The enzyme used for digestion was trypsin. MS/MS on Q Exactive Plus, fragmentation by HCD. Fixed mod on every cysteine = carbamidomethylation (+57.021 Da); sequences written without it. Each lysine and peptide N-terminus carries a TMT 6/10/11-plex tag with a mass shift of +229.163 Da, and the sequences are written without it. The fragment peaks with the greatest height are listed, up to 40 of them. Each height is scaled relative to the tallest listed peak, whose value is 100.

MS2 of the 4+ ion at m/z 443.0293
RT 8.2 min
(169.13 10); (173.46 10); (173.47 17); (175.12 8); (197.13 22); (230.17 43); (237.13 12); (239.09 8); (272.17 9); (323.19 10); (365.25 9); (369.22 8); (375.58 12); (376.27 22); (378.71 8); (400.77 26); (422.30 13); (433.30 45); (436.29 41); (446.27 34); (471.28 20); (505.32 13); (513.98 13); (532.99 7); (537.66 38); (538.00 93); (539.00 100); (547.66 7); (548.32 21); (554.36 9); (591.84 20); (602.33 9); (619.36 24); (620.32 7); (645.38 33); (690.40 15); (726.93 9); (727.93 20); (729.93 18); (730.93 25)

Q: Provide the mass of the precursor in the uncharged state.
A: Take the m/z, subtract 1.00728, multiply what remains by 4, and you get 1768.088 Da.

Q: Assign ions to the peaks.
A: 376.27 (y1), 433.30 (y2), 548.32 (y3), 645.38 (y4), 323.19 (y4++), 591.84 (y10++), 365.25 (b3++), 400.77 (b4++), 436.29 (b5++), 375.58 (b7+++), 446.27 (b9+++), 554.36 (b7-NH3++), 230.17 (whole tag)

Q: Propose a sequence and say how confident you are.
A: KAAAAPRPDGK - 0.99

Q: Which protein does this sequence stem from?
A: Uncharacterized protein (CTHT_0037280, G0S7X0, Chaetomium thermophilum), residues 36 to 46.